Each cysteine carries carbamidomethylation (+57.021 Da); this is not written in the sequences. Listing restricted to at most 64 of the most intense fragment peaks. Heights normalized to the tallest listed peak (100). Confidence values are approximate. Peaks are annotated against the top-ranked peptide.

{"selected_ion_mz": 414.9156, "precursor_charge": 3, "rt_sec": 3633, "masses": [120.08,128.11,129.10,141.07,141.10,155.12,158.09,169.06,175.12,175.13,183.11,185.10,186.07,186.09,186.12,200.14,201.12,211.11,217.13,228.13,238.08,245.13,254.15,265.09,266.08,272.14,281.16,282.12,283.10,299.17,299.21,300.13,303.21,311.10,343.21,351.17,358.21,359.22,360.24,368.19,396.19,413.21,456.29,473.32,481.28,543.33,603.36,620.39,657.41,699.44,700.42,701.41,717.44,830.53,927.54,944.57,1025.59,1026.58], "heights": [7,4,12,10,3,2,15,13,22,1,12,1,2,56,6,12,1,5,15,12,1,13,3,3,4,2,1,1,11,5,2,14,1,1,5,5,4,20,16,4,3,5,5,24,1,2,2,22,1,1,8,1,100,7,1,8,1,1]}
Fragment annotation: 120.08 immonium F | 158.09 y1-NH3 | 175.12 y1 | 186.09 int(NA) | 186.12 int(GK) | 200.14 a2 | 211.11 b2-NH3 | 217.13 int(PF-CO) | 228.13 b2 | 245.13 int(PF) | 281.16 b3-H2O | 299.17 b3 | 299.21 int(LGK) | 300.13 int(NAN) | 303.21 y2 | 343.21 y3-NH3 | 358.21 int(IPF) | 359.22 y6^2 | 360.24 y3 | 396.19 b4-NH3 | 413.21 b4 | 456.29 y4-NH3 | 473.32 y4 | 543.33 int(PFLGK) | 603.36 y5-NH3 | 620.39 y5 | 700.42 y6-NH3 | 717.44 y6 | 830.53 y7 | 927.54 y8-NH3 | 944.57 y8
Suggested sequence: INANIPFLGKR
Match probability: 0.99
PTMs: none
Mass error: +0.4 ppm
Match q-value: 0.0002
Protein: ABC transporter, periplasmic substrate-binding protein (TDE_0386, Q73QQ7)
Location: 197-207
Protein's organism: Treponema denticola
Order not fixed by the main ion series: I1-N2

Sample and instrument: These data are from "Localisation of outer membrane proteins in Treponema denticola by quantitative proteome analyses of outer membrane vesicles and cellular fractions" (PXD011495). The sample was sourced from Treponema denticola ATCC 35405. Recorded for this sample: strain: ATCC 35405. The digestion used trypsin. Analysis was carried out on Q Exactive.